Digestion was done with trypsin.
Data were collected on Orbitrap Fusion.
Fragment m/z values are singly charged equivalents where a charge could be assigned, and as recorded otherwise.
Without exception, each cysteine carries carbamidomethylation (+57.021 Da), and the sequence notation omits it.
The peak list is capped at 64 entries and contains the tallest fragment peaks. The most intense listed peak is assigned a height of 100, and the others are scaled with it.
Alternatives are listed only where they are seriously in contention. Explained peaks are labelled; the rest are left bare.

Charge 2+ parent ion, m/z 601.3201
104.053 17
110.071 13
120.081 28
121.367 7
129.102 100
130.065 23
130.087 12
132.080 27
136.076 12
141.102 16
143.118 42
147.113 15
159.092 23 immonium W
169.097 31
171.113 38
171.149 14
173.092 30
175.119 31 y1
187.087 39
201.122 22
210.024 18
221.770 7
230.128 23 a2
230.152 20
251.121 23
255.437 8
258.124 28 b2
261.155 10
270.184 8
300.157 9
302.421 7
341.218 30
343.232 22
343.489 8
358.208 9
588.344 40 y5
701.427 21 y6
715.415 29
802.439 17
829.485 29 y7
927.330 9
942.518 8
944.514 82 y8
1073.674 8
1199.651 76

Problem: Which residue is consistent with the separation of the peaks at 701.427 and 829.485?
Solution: With a residue mass of 128.059, glutamine (Q) matches the gap of 128.058.

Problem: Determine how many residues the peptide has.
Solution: 10 residues in total.

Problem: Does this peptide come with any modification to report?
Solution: No modifications to list.

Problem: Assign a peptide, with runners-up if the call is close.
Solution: AWDQITQLAR
ID confidence: 0.99

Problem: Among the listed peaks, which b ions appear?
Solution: b2.